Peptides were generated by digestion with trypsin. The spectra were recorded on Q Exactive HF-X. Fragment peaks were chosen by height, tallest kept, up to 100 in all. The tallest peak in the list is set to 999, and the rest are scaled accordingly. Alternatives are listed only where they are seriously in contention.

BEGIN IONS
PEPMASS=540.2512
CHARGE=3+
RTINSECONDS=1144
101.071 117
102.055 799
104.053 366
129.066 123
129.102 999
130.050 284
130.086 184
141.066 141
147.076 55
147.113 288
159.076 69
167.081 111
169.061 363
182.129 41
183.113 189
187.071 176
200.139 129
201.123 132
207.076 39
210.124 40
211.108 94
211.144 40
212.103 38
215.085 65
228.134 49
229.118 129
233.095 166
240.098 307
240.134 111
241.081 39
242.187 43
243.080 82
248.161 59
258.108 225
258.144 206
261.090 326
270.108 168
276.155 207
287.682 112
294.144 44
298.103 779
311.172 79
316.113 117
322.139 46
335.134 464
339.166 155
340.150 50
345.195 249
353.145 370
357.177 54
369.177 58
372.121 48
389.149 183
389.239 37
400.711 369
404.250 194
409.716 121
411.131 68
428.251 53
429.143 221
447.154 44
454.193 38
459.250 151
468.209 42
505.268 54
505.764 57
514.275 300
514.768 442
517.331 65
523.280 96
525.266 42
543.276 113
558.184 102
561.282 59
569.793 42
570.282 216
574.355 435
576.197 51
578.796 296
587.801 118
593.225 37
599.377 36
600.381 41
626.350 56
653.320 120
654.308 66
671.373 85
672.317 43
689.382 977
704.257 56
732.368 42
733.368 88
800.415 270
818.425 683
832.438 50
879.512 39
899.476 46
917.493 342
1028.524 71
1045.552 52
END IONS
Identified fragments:
| m/z | ion |
|---|---|
| 101.071 | immonium Q |
| 102.055 | a1 |
| 104.053 | immonium M |
| 129.102 | y1-18 |
| 130.086 | y1-17 |
| 147.113 | y1 |
| 159.076 | a2 |
| 169.061 | b2-18 |
| 187.071 | b2 |
| 258.144 | y2-18 |
| 276.155 | y2 |
| 287.682 | y5^2 |
| 298.103 | b3-18 |
| 316.113 | b3 |
| 339.166 | int EQV-18 |
| 357.177 | int EQV |
| 400.711 | y7^2 |
| 404.250 | y3 |
| 428.251 | int GLKE |
| 454.193 | int QVEN(-nh3) |
| 505.268 | y9-18^2 |
| 505.764 | y9-17^2 |
| 514.275 | y9^2 |
| 517.331 | y4 |
| 569.793 | y10-18^2 |
| 570.282 | y10-17^2 |
| 574.355 | y5 |
| 578.796 | y10^2 |
| 671.373 | y6 |
| 800.415 | y7 |
| 899.476 | y8 |
Possible peptides: {"EGEM(ox)EQVEN(-nh3)GLKEK": "about even"}